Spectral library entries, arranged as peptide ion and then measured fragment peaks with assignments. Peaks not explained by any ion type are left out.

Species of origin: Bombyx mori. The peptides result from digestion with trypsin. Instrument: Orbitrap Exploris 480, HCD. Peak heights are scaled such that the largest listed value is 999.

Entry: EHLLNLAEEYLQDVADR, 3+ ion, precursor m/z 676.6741
175.1192	712	y1
199.1810	86	int(LL-CO)
201.0871	141	int(AE)
227.1761	78	int(LL)
241.0809	107	int(EE-H2O)
242.1501	152	int(LQ)
244.0934	77	int(QD)
249.0984	77	b2-H2O
249.1603	187	int(YL-CO)
259.0927	170	int(EE)
267.1093	229	b2
277.1549	109	int(YL)
290.1470	90	y2
361.1829	305	y3
380.1938	276	b3
460.2524	471	y4
493.2808	122	b4
575.2792	712	y5
589.3115	113	b5-H2O
607.3214	359	b5
685.3273	90	y6-H2O
686.3133	269	y6-NH3
702.3979	167	b6-H2O
703.3373	999	y6
720.4042	502	b6
773.4249	82	b7-H2O
774.4200	91	b7-NH3
791.4442	350	b7
816.4236	634	y7
920.4868	307	b8
979.4875	345	y8
1031.5153	78	b9-H2O
1032.5078	103	b9-NH3
1049.5305	509	b9
1108.5210	164	y9
1212.5923	181	b10
1237.5668	135	y10
Match confidence: 0.99

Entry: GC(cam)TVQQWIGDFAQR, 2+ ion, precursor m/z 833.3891
159.0920	205	Imm-W
173.1288	170	int(TV-CO)
175.1192	560	y1
201.1237	113	int(TV)
218.0598	284	b2
228.1343	111	int(VQ)
257.1246	134	int(QQ)
301.0957	446	b3-H2O
303.1783	100	y2
319.1073	376	b3
374.2149	156	y3
400.1651	269	b4-H2O
418.1757	94	b4
521.2850	583	y4
636.3126	123	y5
693.3328	999	y6
806.4175	735	y7
992.4974	968	y8
1102.5481	122	y9-H2O
1103.5366	213	y9-NH3
1120.5555	691	y9
1230.6040	92	y10-H2O
1231.5913	293	y10-NH3
1248.6146	689	y10
1347.6841	159	y11
Match confidence: 0.90

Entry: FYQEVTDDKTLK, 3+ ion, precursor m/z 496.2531
260.1966	157	y2
283.1444	999	a2
302.6872	72	y5++
311.1383	98	b2
332.1085	76	int(TDD)
361.2462	196	y3
410.7242	119	y7++
421.1723	124	int(YQE)
439.1991	99	b3
489.3398	184	y4
555.2485	67	b9-NH3++
579.8047	195	y10-H2O++
580.3000	263	y10-NH3++
604.3704	226	y5
719.3964	292	y6
802.4271	68	y7-H2O
820.4425	627	y7
919.5131	257	y8
1030.5352	65	y9-H2O
1048.5538	212	y9
Match confidence: 0.99

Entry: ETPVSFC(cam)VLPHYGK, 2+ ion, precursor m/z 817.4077
203.1030	125	a2
204.1345	164	y2
213.0876	129	b2-H2O
231.0979	76	b2
266.1498	126	int(PVS-H2O)
284.1608	240	int(PVS)
310.1405	180	b3-H2O
367.1957	260	y3
395.1383	57	int(SFC(cam))
398.1823	57	int(PHY)
496.2415	56	b5-H2O
504.2595	115	y4
591.2614	57	int(PVSFC(cam))
601.3104	999	y5
690.3323	59	int(PVSFC(cam)V)
702.3626	138	y12++
702.8635	149	y12++ M+1
714.3968	203	y6
973.4949	262	y8
1120.5609	228	y9
1207.5955	543	y10
1306.6683	77	y11
1403.7148	98	y12
Match confidence: 0.99

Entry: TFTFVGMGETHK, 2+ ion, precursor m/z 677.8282
147.1130	189	y1
221.1288	999	a2
231.1150	55	b2-H2O
239.1145	57	int(TH)
249.1237	477	b2
266.1603	65	y2-H2O
284.1717	161	y2
332.1614	246	b3-H2O
350.1730	140	b3
385.2209	109	y3
419.1581	91	int(MGET)
479.2276	86	b4-H2O
571.2845	112	y5
702.3270	77	y6
741.3381	86	y7-H2O
759.3468	588	y7
858.4157	294	y8
1005.4838	169	y9
1088.5160	45	y10-H2O
1106.5347	246	y10
Match confidence: 0.99